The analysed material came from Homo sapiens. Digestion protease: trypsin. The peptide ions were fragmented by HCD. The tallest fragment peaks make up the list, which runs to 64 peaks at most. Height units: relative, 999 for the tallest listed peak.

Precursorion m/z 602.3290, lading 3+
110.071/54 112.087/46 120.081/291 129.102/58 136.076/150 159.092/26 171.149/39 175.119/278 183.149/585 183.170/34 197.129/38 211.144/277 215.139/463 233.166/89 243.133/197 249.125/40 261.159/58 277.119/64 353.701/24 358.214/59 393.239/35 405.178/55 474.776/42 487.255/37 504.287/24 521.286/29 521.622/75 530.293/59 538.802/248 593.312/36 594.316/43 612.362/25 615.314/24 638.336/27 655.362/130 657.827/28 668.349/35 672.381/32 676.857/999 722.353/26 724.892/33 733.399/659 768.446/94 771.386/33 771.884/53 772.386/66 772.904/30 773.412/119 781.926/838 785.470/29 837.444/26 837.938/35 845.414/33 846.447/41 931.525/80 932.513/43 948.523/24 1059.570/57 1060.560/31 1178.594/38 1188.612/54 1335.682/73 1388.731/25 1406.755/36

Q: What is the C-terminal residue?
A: Arginine (R).

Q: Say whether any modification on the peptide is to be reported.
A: Negative.

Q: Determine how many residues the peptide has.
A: 14 amino acid residues.

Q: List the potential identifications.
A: LEPLFEQYINNLRR
Conf.: 99%

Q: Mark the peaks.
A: {"112.087": "imm R-NH3", "120.081": "imm F", "136.076": "imm Y", "175.119": "y1+", "183.149": "internal PL-CO", "211.144": "internal PL", "215.139": "a2+", "233.166": "internal LF-CO", "243.133": "b2+", "249.125": "internal FE-CO", "261.159": "internal LF", "277.119": "internal FE", "358.214": "internal PLF", "393.239": "y6++", "405.178": "internal FEQ", "474.776": "y7++", "487.255": "internal EPLF", "521.622": "y12+++", "530.293": "y8-NH3++", "538.802": "y8++", "594.316": "y9-H2O++", "615.314": "internal PLFEQ", "655.362": "y5-NH3+", "668.349": "y10-NH3++", "672.381": "y5+", "676.857": "y10++", "724.892": "y11-NH3++", "733.399": "y11++", "768.446": "y6-NH3+", "773.412": "y12-NH3++", "781.926": "y12++", "785.470": "y6+", "837.444": "y13-H2O++", "837.938": "y13-NH3++", "846.447": "y13++", "1059.570": "y8-NH3+", "1188.612": "y9-NH3+", "1335.682": "y10-NH3+"}